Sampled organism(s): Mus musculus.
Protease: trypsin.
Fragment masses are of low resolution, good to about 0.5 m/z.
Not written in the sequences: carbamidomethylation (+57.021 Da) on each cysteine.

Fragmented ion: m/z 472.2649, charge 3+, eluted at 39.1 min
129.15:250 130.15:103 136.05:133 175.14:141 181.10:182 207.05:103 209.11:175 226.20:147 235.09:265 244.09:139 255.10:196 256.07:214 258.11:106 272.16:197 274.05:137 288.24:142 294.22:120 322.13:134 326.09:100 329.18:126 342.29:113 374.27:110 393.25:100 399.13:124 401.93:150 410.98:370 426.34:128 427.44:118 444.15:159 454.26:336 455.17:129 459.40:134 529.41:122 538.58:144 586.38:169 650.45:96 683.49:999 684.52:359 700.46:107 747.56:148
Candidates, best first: {"EPLASPHPAQLVR": "99%"}
PTMs: none
Monoisotopic mass: 1413.7728 Da
Matched intensity: 41%
Bond coverage: 7 of 12
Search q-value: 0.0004
Order not fixed by the main ion series: E1-L3, A4-S5, A9-L11
Annotated peaks: 175.14 [y1]; 209.11 [b2-H2O]; 274.05 [y2]; 322.13 [b3-H2O]; 342.29 [y6 2+]; 393.25 [b4-H2O]; 410.98 [y7 2+]; 459.40 [y8 2+]; 538.58 [y10 2+]; 586.38 [y5]; 683.49 [y6]; 684.52 [y6 isotope]